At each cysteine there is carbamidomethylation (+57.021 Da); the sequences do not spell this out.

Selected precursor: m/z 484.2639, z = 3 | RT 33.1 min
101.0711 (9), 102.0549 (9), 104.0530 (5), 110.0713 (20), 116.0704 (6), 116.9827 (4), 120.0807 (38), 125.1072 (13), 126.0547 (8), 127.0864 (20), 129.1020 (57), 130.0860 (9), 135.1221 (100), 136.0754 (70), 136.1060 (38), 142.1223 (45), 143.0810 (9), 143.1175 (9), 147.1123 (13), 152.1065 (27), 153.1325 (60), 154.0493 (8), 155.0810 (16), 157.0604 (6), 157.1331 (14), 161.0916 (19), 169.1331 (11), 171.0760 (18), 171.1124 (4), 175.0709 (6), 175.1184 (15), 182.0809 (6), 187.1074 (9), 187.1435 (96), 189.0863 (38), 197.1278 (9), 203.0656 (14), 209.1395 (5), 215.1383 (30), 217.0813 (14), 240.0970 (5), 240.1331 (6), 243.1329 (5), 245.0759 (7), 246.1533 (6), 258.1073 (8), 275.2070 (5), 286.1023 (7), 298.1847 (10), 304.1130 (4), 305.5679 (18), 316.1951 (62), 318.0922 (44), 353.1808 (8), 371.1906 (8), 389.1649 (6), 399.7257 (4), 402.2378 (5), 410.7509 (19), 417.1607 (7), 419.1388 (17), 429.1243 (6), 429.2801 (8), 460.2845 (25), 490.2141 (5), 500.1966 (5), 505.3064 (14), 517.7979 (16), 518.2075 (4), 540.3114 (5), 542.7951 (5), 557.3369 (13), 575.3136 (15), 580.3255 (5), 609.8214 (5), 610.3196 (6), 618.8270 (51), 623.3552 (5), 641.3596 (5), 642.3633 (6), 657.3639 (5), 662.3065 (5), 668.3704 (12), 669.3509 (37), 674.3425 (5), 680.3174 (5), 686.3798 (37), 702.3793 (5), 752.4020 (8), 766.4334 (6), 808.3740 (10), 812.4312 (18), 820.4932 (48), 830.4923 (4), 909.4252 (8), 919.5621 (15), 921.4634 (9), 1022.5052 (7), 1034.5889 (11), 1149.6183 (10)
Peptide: LTSDDVK[+6.0201]EQIYK[+6.0201] (confidence 0.99)
Modified residues: a heavy SILAC label on K7 and a heavy SILAC label on K12 | Error: -3.8 ppm | Explained intensity: 65% | Bonds covered: 11 of 11 | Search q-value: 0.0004 | Organism: Mus musculus
Matched peaks: {"101.0711": "Q immonium", "102.0549": "E immonium", "135.1221": "y1-H2O", "136.0754": "Y immonium", "136.1060": "y1-NH3", "153.1325": "y1", "161.0916": "int TS-CO", "171.0760": "int TS-H2O", "175.0709": "int SD-CO", "187.1435": "a2", "189.0863": "int TS", "197.1278": "b2-H2O", "203.0656": "int SD", "215.1383": "b2", "240.0970": "int EQ-H2O", "258.1073": "int EQ", "286.1023": "int TSD-H2O", "298.1847": "y2-H2O", "304.1130": "int TSD", "316.1951": "y2", "318.0922": "int SDD", "353.1808": "int EQI-H2O", "371.1906": "int EQI", "402.2378": "y6-NH3²⁺", "410.7509": "y6²⁺", "417.1607": "int SDDV", "419.1388": "int TSDD", "429.2801": "y3", "460.2845": "y7²⁺", "505.3064": "int K[+6.0201]EQI", "517.7979": "y8²⁺", "540.3114": "y4-NH3", "557.3369": "y4", "575.3136": "y9²⁺", "609.8214": "y10-H2O²⁺", "610.3196": "y10-NH3²⁺", "618.8270": "y10²⁺", "668.3704": "y5-H2O", "669.3509": "y11²⁺", "686.3798": "y5", "820.4932": "y6", "919.5621": "y7", "1022.5052": "b9", "1034.5889": "y8", "1149.6183": "y9"}

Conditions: The sample is from Mus musculus. Male mice were fed a heavy-lysine SILAC diet for 3-week pulses at different ages (weaning to 7 weeks, with or without a 3-week light chase; 12–15 weeks; 42–45 weeks). The study measured new protein incorporation into cartilage, bone, skin and plasma to follow proteome turnover during skeletal growth and ageing. Sample conditions: treatment: pulsed SILAC heavy lysine diet. Proteolysis: trypsin. Spectra were acquired by HCD fragmentation.